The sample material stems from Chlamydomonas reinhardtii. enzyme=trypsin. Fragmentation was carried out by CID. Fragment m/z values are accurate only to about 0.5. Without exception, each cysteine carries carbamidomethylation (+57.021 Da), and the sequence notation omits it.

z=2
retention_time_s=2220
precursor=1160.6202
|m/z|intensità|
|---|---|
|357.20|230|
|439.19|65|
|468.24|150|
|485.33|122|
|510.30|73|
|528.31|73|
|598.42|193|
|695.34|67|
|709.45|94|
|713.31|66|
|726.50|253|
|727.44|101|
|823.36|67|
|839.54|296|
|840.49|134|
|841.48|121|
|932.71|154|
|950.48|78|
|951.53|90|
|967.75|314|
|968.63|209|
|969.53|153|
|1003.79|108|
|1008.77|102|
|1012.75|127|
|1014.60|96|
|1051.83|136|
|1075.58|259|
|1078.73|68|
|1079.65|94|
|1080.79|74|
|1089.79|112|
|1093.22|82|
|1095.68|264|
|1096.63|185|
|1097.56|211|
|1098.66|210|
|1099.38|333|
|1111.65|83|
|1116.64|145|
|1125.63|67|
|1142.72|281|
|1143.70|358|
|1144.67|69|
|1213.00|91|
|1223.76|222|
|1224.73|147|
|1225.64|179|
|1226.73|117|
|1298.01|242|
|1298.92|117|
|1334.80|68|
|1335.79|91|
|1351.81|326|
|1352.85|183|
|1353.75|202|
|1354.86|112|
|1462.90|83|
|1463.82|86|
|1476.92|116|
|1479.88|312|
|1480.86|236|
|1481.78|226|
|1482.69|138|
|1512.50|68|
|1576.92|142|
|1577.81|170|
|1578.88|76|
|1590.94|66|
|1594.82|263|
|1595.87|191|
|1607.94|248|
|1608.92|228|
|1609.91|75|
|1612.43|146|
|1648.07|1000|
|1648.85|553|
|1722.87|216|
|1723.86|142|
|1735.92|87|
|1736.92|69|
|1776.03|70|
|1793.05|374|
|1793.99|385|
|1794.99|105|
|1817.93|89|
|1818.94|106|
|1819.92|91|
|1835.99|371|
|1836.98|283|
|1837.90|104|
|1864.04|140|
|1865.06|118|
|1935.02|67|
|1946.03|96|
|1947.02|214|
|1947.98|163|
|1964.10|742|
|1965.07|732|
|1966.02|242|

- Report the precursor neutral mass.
  2319.226 Da, from (m/z − 1.00728) × 2.

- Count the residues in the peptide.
  22 residues.

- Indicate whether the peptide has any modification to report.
  No, there is none to report.

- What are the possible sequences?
  AATAAAAGQQQQQQQLQLQPLK
How sure: 99%

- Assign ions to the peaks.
  1964.10: b19 | 1965.07: b19 M+1 | 1793.99: y15 M+1 | 1793.05: y15 | 1835.99: b18 | 1351.81: y11 | 967.75: y8 | 1479.88: y12 | 839.54: y7 | 1836.98: b18 M+1 | 1095.68: y9 | 1594.82: b16 | 726.50: y6 | 1607.94: y13 | 1480.86: y12 M+1 | 357.20: y3 | 1608.92: y13 M+1 | 1223.76: y10 | 1722.87: b17 | 1947.02: b19-17 | 1097.56: b12 | 968.63: y8 M+1 | 1353.75: b14 | 598.42: y5 | 1595.87: b16 M+1 | 1096.63: y9 M+1 | 1352.85: y11 M+1 | 1225.64: b13 | 1577.81: b16-17 | 1947.98: b19-17 M+1 | 932.71: y16^2 | 1224.73: y10 M+1 | 1723.86: b17 M+1 | 1576.92: b16-18 | 1864.04: y16 | 840.49: y7 M+1 | 485.33: y4 | 841.48: b10 | 1865.06: y16 M+1 | 1226.73: b13 M+1 | 1354.86: b14 M+1 | 1089.79: y20^2 | 1003.79: y18^2 | 727.44: y6 M+1 | 1946.03: b19-18 | 1079.65: b12-18 | 709.45: y6-17 | 951.53: b11-18 | 1817.93: b18-18 | 1735.92: y14 | 1463.82: b15-18 | 950.48: y8-17 | 1578.88: b16-17 M+1 | 1080.79: b12-18 M+1 | 528.31: b7 | 510.30: b7-18 | 1776.03: y15-17 | 1736.92: y14 M+1 | 1334.80: y11-17 | 1078.73: y9-17 | 1935.02: y17 | 695.34: b9-18 | 823.36: b10-18 | 1590.94: y13-17 | 713.31: b9 | 439.19: b6-18